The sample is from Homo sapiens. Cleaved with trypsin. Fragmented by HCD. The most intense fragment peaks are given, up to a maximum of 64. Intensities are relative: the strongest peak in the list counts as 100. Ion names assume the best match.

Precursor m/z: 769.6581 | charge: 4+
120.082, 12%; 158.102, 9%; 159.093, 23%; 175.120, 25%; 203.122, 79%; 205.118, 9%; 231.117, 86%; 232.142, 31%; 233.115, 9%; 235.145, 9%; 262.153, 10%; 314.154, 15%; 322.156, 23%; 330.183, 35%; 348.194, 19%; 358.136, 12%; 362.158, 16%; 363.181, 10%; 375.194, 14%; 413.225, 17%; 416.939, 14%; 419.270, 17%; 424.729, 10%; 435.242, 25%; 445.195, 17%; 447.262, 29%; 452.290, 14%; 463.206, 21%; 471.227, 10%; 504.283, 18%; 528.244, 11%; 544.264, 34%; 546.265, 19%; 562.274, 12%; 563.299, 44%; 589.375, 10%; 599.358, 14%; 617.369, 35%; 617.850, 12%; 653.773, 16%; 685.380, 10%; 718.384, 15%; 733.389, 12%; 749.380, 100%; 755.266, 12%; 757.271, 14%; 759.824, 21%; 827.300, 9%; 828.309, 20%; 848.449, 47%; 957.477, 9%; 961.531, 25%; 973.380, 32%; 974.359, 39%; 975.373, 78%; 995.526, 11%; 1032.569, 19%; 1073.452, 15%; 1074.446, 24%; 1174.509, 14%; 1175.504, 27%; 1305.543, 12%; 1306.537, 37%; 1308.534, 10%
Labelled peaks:
y1+: 175.120
y2+: 322.156
y3+: 435.242
y4+: 563.299
y5+: 749.380
y5++: 375.194
y6+: 848.449
y6++: 424.729
y7+: 961.531
y8+: 1032.569
b3+: 348.194
b4+: 447.262
b5+: 504.283
b6+: 617.369
y5-CH4SO+: 685.380
b3-H2O+: 330.183
b6-H2O+: 599.358
b10-NH3+: 957.477
a4+: 419.270
a6+: 589.375
int. GGQD: 358.136
imm F: 120.082
imm W: 159.093
Peptide: FSLVGIGGQDLNDGNQTLTLALVWQLM(ox)R
Match confidence: highly likely
Modified residues: oxidation on M27 | Calculated monoisotopic mass: 3074.5859 Da | Intensity explained: 40% | Cleavages seen: 12 of 27 | Protein: Plastin-3 (PLS3, P13797)